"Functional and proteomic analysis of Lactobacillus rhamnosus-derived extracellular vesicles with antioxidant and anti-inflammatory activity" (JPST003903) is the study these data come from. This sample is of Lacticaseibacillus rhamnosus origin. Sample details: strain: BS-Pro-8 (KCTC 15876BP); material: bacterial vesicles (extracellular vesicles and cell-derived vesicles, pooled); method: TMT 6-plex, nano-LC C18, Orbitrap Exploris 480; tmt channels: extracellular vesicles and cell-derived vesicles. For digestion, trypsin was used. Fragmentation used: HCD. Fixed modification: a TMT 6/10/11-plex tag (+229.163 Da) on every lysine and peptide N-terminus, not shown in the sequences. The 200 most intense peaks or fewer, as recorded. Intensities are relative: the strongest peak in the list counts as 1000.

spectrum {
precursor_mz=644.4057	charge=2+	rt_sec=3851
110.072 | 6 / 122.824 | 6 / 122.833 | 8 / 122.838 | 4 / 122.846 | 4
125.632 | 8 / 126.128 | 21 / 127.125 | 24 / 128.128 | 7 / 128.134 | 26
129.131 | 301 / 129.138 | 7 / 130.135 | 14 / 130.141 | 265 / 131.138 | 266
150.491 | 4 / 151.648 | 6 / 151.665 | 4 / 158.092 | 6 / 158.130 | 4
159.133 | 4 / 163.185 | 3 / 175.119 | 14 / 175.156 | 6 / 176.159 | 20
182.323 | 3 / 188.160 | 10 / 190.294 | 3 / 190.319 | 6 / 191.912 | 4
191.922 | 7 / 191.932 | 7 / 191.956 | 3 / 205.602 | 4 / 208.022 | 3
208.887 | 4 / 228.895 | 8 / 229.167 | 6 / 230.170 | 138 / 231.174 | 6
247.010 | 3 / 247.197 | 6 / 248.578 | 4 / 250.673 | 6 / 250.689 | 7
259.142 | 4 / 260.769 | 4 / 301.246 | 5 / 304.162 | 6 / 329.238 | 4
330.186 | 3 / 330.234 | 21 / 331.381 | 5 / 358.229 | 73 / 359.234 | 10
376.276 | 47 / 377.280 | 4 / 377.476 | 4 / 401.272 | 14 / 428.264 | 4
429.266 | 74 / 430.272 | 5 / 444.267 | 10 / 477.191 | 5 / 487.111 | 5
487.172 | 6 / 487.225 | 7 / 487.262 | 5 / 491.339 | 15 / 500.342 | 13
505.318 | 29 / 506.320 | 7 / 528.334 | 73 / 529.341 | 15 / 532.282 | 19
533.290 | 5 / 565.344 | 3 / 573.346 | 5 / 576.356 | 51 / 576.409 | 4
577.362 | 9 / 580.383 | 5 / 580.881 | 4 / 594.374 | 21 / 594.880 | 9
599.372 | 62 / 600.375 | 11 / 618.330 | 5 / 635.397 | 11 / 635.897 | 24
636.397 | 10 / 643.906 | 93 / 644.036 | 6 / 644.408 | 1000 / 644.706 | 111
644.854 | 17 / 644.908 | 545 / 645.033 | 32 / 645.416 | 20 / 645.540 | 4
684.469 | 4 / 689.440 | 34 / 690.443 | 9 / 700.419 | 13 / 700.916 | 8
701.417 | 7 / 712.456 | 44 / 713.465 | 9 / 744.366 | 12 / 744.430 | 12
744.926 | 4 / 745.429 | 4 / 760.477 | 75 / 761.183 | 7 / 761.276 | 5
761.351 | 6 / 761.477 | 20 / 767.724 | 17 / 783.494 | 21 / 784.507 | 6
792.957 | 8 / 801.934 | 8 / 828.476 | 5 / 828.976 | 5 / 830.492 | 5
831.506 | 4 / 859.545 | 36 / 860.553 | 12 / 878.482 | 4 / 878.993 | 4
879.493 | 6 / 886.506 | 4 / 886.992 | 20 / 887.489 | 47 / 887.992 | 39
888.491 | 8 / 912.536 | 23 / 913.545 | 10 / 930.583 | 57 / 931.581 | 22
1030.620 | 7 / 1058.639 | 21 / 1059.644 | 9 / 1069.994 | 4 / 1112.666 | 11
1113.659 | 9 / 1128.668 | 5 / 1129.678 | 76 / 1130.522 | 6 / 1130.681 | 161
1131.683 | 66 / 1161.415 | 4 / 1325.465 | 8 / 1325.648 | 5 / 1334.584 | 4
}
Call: QAVAIAEK
Estimated probability: 99%
Runners-up: none found
PTMs: only the fixed ones
Share of listed intensity explained: 72%
Bonds covered: 7 of 7
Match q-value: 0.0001
Precursor neutral mass: 1286.797 Da
Order not shown by the fragments: none
Peaks accounted for: 126.128 (reporter); 127.125 (reporter); 128.128 (reporter); 128.134 (reporter); 129.131 (reporter); 129.138 (reporter); 130.135 (reporter); 130.141 (reporter); 131.138 (reporter); 230.170 (tag ion); 231.174 (tag ion iso1); 330.234 (a1); 358.229 (b1); 359.234 (b1 iso1); 376.276 (y1); 377.280 (y1 iso1); 401.272 (a2); 429.266 (b2); 430.272 (b2 iso1); 500.342 (a3); 505.318 (y2); 506.320 (y2 iso1); 528.334 (b3); 529.341 (b3 iso1); 576.356 (y3); 577.362 (y3 iso1); 599.372 (b4); 600.375 (b4 iso1); 635.397 (precursor-H2O++); 635.897 (precursor-NH3++); 636.397 (precursor-NH3++ iso1); 644.408 (precursor++); 644.908 (precursor++ iso1); 689.440 (y4); 690.443 (y4 iso1); 712.456 (b5); 713.465 (b5 iso1); 760.477 (y5); 783.494 (b6); 859.545 (y6); 860.553 (y6 iso1); 912.536 (b7); 913.545 (b7 iso1); 930.583 (y7); 931.581 (y7 iso1)